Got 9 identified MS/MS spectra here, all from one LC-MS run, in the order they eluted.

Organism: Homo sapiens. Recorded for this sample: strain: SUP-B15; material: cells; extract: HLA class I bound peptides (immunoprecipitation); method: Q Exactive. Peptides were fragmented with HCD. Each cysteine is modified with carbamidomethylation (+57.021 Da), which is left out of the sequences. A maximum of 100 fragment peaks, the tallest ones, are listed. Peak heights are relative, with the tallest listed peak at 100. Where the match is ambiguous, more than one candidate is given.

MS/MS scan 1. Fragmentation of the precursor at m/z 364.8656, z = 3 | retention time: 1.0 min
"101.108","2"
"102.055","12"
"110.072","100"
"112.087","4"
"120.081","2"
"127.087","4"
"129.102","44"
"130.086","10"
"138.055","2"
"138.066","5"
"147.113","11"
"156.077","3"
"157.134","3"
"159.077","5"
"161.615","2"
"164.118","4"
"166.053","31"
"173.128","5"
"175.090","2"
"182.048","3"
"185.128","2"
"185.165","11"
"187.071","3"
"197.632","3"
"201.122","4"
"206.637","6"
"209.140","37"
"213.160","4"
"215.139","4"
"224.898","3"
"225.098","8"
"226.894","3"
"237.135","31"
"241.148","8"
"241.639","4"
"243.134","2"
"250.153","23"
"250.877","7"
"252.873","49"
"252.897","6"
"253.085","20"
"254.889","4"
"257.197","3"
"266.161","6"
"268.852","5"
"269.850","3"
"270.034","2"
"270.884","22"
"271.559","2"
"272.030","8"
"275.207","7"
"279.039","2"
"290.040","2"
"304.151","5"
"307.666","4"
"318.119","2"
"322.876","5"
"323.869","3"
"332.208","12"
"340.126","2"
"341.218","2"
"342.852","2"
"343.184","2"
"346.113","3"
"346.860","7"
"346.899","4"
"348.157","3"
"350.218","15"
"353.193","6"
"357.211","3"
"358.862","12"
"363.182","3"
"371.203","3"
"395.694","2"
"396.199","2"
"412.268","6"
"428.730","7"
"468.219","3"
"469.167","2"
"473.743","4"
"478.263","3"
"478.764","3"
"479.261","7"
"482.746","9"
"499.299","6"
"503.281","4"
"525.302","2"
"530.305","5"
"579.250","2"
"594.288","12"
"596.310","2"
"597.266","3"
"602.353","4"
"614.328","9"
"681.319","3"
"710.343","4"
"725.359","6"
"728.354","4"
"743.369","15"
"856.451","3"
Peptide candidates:
1. HVIEDSHKK [near certain]
Explained peaks: immonium K = 101.11, immonium E = 102.06, immonium H = 110.07, y1-H2O = 129.10, y1-NH3 = 130.09, y1 = 147.11, internal VI-CO = 185.17, y3++ = 206.64, a2 = 209.14, internal VI = 213.16, internal IE-CO = 215.14, internal SH = 225.10, b2 = 237.14, y4-H2O++ = 241.15, y4-NH3++ = 241.64, internal IE = 243.13, y4++ = 250.15, y2-H2O = 257.20, internal HK = 266.16, y2 = 275.21, y5++ = 307.67, b3-H2O = 332.21, internal DSH = 340.13, b3 = 350.22, internal SHK = 353.19, parent-H2O+++ = 358.86, y6-H2O++ = 363.18, y3 = 412.27, y7++ = 428.73, internal DSHK = 468.22, internal EDSH = 469.17, b8++ = 473.74, y8++ = 478.26, b4 = 479.26, y4 = 499.30, b5 = 594.29, y5-H2O = 596.31, y5 = 614.33, b6 = 681.32, y6-H2O = 725.36, y6 = 743.37, y7 = 856.45

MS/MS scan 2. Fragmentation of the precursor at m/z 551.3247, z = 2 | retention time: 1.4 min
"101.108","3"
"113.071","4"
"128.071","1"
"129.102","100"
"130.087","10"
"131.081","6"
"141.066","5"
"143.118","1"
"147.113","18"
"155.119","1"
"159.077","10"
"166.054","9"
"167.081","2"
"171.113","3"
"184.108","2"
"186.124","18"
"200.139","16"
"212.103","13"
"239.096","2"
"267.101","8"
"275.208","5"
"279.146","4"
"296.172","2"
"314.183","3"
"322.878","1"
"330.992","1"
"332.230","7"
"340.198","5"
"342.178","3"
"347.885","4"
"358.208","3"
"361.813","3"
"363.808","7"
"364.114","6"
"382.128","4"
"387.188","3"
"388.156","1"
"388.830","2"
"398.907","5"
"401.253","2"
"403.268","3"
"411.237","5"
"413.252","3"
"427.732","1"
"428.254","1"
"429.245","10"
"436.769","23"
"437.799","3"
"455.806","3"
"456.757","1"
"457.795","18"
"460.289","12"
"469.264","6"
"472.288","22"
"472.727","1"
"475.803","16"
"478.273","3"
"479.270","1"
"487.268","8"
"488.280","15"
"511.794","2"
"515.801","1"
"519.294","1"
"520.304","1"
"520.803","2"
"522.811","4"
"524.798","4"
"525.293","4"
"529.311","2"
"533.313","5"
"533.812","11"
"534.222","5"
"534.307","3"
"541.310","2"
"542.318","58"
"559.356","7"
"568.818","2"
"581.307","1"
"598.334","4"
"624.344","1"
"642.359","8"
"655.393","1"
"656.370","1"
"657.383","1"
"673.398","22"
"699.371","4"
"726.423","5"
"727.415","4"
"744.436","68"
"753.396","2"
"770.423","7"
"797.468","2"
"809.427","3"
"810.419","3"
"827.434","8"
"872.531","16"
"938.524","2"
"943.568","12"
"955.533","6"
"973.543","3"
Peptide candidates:
1. GTAKANVGAGKK [near certain]
Explained peaks: immonium K = 101.11, y1-H2O = 129.10, y1-NH3 = 130.09, a2 = 131.08, b2-H2O = 141.07, y1 = 147.11, b2 = 159.08, internal GK = 186.12, internal AK = 200.14, b3-H2O = 212.10, y2 = 275.21, internal KAN = 314.18, y3 = 332.23, b4-H2O = 340.20, internal ANVG = 342.18, b4 = 358.21, a5 = 401.25, y4 = 403.27, b5-H2O = 411.24, internal KANV = 413.25, y9-NH3++ = 428.25, b5 = 429.25, y9++ = 436.77, y5 = 460.29, b11-H2O++ = 469.26, y10++ = 472.29, b11++ = 478.27, y11++ = 522.81, parent-H2O++ = 542.32, y6 = 559.36, b7-H2O = 624.34, b7 = 642.36, y7-NH3 = 656.37, y7 = 673.40, y8-NH3 = 727.42, y8 = 744.44, b9-NH3 = 753.40, b9 = 770.42, b10-H2O = 809.43, b10-NH3 = 810.42, b10 = 827.43, y9 = 872.53, y10 = 943.57, b11 = 955.53

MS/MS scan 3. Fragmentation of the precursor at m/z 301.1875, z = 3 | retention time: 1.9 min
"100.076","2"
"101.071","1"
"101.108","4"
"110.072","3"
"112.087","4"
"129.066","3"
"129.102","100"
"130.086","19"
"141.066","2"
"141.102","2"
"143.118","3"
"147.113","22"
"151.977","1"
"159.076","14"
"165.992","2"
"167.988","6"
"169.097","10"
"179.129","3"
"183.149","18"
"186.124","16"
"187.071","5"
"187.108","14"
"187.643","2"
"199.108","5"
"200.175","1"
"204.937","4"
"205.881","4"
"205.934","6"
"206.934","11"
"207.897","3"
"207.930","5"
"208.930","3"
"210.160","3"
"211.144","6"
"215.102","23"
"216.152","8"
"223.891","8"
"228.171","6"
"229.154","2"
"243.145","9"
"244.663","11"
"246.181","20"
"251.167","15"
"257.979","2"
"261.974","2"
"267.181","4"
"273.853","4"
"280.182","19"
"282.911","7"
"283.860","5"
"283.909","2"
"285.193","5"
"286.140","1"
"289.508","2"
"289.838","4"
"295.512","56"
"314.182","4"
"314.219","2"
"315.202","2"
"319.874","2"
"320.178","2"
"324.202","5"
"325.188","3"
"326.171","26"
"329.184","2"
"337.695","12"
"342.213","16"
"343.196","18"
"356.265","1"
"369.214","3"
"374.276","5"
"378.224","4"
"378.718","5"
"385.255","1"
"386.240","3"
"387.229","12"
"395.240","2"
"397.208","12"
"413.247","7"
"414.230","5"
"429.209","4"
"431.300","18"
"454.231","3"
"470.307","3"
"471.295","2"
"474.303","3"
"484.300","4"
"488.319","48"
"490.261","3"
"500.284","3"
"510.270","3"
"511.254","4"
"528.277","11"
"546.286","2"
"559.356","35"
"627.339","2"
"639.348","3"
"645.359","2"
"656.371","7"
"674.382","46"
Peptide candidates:
1. KVDAGGKVK [near certain]
Explained peaks: internal AG-CO = 101.07, a1 = 101.11, internal AG = 129.07, y1-H2O = 129.10, y1-NH3 = 130.09, y1 = 147.11, internal DA-CO = 159.08, y3-NH3++ = 179.13, internal GK = 186.12, internal DA = 187.07, internal VD-CO = 187.11, y3++ = 187.64, b4-NH3++ = 199.11, a2 = 200.18, b2-H2O = 210.16, b2-NH3 = 211.14, internal VD = 215.10, y4++ = 216.15, b2 = 228.17, y2-NH3 = 229.15, internal GGK = 243.15, y5++ = 244.66, y2 = 246.18, y6++ = 280.18, internal GKV = 285.19, internal VDA = 286.14, parent-NH3+++ = 295.51, internal AGGK = 314.18, a3 = 315.20, b7-NH3++ = 320.18, b3-H2O = 325.19, b3-NH3 = 326.17, y7-NH3++ = 329.18, y7++ = 337.70, internal GGKV = 342.21, b3 = 343.20, y3-H2O = 356.27, b8-H2O++ = 369.21, y3 = 374.28, b8++ = 378.22, y8-NH3++ = 378.72, a4 = 386.24, y8++ = 387.23, b4-NH3 = 397.21, b4 = 414.23, y4 = 431.30, b5-NH3 = 454.23, y5-NH3 = 471.30, y5 = 488.32, a6 = 500.28, b6-H2O = 510.27, b6-NH3 = 511.25, b6 = 528.28, y6 = 559.36, b7-NH3 = 639.35, b7 = 656.37, y7 = 674.38

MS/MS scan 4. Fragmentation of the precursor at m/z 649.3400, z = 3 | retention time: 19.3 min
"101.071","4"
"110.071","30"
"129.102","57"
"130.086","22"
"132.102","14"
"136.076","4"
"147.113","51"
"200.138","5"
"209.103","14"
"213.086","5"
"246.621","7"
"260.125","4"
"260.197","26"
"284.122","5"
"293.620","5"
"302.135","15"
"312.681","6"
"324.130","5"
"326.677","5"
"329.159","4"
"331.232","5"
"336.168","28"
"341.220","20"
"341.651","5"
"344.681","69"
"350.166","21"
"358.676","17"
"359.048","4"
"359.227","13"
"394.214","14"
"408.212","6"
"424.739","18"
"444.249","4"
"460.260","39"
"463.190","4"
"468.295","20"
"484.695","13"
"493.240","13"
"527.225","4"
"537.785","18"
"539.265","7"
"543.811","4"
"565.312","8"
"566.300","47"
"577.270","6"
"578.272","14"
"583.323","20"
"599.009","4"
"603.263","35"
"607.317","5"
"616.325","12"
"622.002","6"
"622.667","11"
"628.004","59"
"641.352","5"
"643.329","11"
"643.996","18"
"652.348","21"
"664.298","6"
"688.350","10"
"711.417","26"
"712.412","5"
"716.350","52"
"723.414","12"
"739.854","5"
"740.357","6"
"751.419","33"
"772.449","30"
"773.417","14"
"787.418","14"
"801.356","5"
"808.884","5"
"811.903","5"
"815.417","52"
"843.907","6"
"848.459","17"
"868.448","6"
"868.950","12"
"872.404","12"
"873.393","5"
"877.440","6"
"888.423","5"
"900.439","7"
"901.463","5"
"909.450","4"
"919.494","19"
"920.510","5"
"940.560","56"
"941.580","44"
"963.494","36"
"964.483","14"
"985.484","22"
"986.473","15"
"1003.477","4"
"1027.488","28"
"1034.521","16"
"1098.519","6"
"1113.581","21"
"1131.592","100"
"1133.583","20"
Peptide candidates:
1. GM(+15.99)RNQIVPDAHKDHALK [near certain]
Explained peaks: immonium Q = 101.07, immonium H = 110.07, y1-H2O = 129.10, y1-NH3 = 130.09, y1 = 147.11, internal AH = 209.10, internal PD = 213.09, y2 = 260.20, internal PDA = 284.12, b5-NH3++ = 293.62, b5++ = 302.14, internal DAH = 324.13, y3 = 331.23, internal QIV = 341.22, b6-NH3++ = 350.17, b6++ = 358.68, b7++ = 408.21, y7++ = 424.74, y8++ = 460.26, y4 = 468.30, b5-CH4SO = 539.27, y5-H2O = 565.31, y10++ = 566.30, y5 = 583.32, b5 = 603.26, y11-NH3++ = 607.32, parent-CH4SO+++ = 628.00, parent-H2O+++ = 643.33, b6-CH4SO = 652.35, internal PDAHKD = 664.30, a6 = 688.35, y6 = 711.42, b6 = 716.35, b13++ = 739.85, b13++ M+1 = 740.36, b7-CH4SO = 751.42, a7 = 787.42, b7 = 815.42, b15++ = 843.91, y7 = 848.46, b16++ = 900.44, y8 = 919.49, b9-CH4SO = 963.49, b9 = 1027.49, y9 = 1034.52, b10 = 1098.52, y10-H2O = 1113.58, y10 = 1131.59

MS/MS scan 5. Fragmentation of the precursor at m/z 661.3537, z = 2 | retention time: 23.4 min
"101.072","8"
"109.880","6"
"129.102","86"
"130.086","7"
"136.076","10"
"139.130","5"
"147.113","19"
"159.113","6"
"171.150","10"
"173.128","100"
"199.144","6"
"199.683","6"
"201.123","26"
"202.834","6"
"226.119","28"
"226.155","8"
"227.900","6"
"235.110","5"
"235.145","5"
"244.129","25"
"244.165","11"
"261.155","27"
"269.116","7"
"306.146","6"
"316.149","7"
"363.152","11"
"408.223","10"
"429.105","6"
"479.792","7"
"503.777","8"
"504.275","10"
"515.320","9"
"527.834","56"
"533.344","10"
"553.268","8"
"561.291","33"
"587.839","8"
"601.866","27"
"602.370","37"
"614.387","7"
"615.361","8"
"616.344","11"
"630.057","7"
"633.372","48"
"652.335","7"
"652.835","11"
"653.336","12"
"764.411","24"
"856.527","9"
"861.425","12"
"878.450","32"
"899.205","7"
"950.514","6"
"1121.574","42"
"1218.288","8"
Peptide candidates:
1. TVDKNMPKFNK [near certain]
Explained peaks: y1-H2O = 129.10, y1-NH3 = 130.09, y1 = 147.11, a2 = 173.13, b2 = 201.12, internal PK = 226.16, y2-NH3 = 244.13, y2 = 261.16, b3 = 316.15, y3 = 408.22, y8++ = 503.78, y9++ = 561.29, y5-NH3 = 616.34, y5 = 633.37, parent-NH3++ = 652.84, parent-NH3++ M+1 = 653.34, y6 = 764.41, y7-NH3 = 861.43, y7 = 878.45, y9 = 1121.57

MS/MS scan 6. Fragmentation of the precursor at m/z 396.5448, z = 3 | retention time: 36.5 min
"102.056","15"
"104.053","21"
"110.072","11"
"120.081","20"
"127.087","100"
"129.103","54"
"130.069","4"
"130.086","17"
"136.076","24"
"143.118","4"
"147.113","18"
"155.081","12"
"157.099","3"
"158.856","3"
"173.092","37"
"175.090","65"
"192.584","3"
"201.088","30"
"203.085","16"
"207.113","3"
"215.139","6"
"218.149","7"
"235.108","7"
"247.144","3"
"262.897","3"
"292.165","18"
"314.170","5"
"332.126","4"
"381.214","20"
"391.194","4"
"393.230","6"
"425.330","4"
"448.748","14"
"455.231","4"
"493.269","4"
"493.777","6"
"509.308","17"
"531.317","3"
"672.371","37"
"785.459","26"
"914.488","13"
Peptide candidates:
1. (+42.01)-CTVIYKYAK [near certain]
Explained peaks: y1-H2O = 129.10, y1-NH3 = 130.09, immonium Y = 136.08, y1 = 147.11, y2 = 218.15, y3 = 381.21, y6++ = 393.23, internal YKY = 455.23, y4 = 509.31, y5 = 672.37, y6 = 785.46

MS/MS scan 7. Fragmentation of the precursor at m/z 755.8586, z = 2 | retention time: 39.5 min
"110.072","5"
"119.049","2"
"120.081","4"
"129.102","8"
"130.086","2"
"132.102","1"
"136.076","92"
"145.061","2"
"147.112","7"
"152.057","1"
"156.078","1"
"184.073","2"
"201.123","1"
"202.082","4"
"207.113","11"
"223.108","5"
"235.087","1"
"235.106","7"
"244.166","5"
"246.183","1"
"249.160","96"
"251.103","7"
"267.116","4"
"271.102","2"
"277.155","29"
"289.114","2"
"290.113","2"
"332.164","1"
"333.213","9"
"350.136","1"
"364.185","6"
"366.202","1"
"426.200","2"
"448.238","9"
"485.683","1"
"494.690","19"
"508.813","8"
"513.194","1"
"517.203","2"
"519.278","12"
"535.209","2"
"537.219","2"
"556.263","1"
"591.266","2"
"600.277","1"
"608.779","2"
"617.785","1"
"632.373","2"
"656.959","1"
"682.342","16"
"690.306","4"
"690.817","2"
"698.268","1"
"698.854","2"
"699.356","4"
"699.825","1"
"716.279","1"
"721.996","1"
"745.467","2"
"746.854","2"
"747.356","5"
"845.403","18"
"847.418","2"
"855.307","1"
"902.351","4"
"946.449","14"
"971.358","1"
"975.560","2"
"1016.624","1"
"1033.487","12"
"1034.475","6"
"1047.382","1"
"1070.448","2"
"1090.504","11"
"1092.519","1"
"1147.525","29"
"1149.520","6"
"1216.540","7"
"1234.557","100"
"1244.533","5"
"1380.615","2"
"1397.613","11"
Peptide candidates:
1. IYSGGSTYYADSVK [near certain]
Explained peaks: y1-H2O = 129.10, y1-NH3 = 130.09, immonium Y = 136.08, internal SG = 145.06, y1 = 147.11, internal SGG-H2O = 184.07, internal SGG = 202.08, internal YA-CO = 207.11, internal YS-CO = 223.11, internal YA = 235.11, y2 = 246.18, a2 = 249.16, internal YS = 251.10, b2 = 277.16, internal SGGS = 289.11, y3 = 333.21, internal YAD = 350.14, b3 = 364.19, y4 = 448.24, internal YYAD = 513.19, y5 = 519.28, y12-H2O++ = 608.78, y12++ = 617.79, y6 = 682.34, y13-H2O++ = 690.31, parent-H2O++ = 746.85, y7 = 845.40, y8 = 946.45, y9 = 1033.49, y10 = 1090.50, y11 = 1147.53, y12-H2O = 1216.54, y12 = 1234.56, y13 = 1397.61

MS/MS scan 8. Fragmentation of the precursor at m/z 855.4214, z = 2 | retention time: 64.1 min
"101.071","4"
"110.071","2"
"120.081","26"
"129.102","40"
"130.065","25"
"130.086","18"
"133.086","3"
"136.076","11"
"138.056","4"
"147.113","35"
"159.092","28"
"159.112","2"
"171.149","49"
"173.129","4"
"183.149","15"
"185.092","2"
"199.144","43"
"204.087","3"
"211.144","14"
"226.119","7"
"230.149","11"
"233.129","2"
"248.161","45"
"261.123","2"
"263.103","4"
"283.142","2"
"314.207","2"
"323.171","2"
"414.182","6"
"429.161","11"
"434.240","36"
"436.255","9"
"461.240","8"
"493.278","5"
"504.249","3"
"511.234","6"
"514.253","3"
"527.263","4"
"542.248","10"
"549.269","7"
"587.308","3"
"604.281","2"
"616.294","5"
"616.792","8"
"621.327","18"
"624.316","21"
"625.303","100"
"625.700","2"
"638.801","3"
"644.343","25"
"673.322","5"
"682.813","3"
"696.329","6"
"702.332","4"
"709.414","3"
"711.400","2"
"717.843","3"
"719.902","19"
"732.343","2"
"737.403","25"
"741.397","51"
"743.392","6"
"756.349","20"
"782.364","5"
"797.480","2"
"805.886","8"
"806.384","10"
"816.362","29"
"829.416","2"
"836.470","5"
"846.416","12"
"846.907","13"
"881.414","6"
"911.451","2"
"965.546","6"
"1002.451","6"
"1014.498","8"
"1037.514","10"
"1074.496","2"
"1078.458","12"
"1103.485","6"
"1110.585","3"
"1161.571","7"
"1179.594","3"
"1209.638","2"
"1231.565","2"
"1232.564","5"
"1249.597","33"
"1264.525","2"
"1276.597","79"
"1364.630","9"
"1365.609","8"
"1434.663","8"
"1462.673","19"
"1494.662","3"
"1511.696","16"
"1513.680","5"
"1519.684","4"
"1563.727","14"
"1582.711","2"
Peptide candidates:
1. VVFDPDRGQFDWTK [near certain]
Explained peaks: immonium Q = 101.07, immonium F = 120.08, y1-H2O = 129.10, y1-NH3 = 130.09, y1 = 147.11, immonium W = 159.09, a2 = 171.15, b2 = 199.14, y2-H2O = 230.15, y2 = 248.16, internal FD = 263.10, y3 = 434.24, b4 = 461.24, y4 = 549.27, y10-H2O++ = 616.29, y10-NH3++ = 616.79, y10++ = 625.30, b11++ = 638.80, b6 = 673.32, y11++ = 682.81, y5 = 696.33, y12++ = 756.35, b13++ = 782.36, y13++ = 805.89, y6-H2O = 806.38, b7 = 829.42, parent-H2O++ = 846.42, parent-NH3++ = 846.91, y7 = 881.41, b9 = 1014.50, y8 = 1037.51, b10 = 1161.57, y10-NH3 = 1232.56, y10 = 1249.60, b11 = 1276.60, y11 = 1364.63, b12 = 1462.67, y12-NH3 = 1494.66, y12 = 1511.70, b13 = 1563.73

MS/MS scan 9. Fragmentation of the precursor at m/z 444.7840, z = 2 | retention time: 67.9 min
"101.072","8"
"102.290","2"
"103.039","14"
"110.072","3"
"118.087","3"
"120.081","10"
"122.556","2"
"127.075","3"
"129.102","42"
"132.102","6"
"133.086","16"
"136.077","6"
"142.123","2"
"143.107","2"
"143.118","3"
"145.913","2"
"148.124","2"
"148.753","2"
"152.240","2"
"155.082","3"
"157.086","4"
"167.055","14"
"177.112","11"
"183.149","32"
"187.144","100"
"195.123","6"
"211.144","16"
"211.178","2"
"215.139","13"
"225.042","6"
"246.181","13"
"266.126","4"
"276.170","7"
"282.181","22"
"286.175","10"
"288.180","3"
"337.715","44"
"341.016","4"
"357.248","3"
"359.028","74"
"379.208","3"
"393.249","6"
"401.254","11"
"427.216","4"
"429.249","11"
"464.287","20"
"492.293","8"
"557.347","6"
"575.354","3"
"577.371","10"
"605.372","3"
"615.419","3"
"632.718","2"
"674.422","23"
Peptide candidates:
1. TLPIAFKV [near certain]
Explained peaks: y1 = 118.09, immonium F = 120.08, a2 = 187.14, b2 = 215.14, y2 = 246.18, internal PIA = 282.18, y6++ = 337.72, y3 = 393.25, internal PIAF = 429.25, y4 = 464.29, internal PIAFK = 557.35, y5 = 577.37, y6 = 674.42